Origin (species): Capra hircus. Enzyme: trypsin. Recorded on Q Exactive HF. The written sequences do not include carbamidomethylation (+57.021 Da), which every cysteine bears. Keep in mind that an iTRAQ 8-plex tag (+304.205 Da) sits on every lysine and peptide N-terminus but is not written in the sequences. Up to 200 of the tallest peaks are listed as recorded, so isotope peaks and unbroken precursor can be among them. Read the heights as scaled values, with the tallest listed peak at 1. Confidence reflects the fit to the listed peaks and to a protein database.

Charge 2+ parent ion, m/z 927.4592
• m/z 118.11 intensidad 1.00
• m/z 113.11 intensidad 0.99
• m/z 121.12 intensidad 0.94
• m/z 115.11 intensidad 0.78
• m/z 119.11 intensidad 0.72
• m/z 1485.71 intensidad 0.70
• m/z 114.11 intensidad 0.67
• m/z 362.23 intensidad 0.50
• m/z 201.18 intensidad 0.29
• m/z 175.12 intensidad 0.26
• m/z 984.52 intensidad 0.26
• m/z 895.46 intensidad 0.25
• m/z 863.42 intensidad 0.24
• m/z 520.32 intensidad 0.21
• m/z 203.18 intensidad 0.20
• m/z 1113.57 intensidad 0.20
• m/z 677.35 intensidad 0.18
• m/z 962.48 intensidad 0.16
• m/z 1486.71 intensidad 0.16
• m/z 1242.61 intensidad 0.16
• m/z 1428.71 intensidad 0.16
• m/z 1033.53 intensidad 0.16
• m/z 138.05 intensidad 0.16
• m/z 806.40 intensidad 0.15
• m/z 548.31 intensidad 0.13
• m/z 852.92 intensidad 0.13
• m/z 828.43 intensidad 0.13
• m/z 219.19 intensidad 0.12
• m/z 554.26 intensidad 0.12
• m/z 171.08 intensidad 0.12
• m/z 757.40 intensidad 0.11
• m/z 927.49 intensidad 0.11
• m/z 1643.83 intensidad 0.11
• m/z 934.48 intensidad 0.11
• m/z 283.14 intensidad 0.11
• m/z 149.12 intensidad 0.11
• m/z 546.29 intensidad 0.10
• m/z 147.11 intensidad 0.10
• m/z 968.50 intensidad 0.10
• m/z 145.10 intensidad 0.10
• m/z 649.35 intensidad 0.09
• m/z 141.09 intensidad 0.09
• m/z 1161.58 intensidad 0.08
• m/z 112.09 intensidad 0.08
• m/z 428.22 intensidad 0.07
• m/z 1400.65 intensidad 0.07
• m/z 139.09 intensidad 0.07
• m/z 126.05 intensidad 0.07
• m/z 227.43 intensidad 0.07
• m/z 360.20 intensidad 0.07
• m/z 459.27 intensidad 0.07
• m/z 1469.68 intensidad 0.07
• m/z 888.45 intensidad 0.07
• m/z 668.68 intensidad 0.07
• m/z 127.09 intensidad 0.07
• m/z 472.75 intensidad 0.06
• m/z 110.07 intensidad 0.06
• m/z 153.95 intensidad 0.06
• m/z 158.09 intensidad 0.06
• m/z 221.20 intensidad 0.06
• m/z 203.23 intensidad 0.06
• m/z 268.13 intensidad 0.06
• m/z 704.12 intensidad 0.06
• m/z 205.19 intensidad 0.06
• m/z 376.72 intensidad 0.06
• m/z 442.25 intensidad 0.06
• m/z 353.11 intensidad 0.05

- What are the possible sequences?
  GWEEGVAQM(ox)SVGQR (high, 99%)

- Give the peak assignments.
  m/z 112.09: immonium R-NH3
m/z 113.11: reporter
m/z 114.11: reporter
m/z 115.11: reporter
m/z 118.11: reporter
m/z 119.11: reporter
m/z 121.12: reporter
m/z 158.09: y1-NH3
m/z 175.12: y1
m/z 360.20: y3
m/z 362.23: b1
m/z 442.25: y4-NH3
m/z 459.27: y4
m/z 520.32: a2
m/z 546.29: y5
m/z 548.31: b2
m/z 649.35: a3
m/z 677.35: b3
m/z 806.40: b4
m/z 828.43: y8-CH4SO
m/z 863.42: b5
m/z 895.46: precursor-CH4SO 2+
m/z 934.48: a6
m/z 962.48: b6
m/z 984.52: y10-CH4SO
m/z 1033.53: b7
m/z 1161.58: b8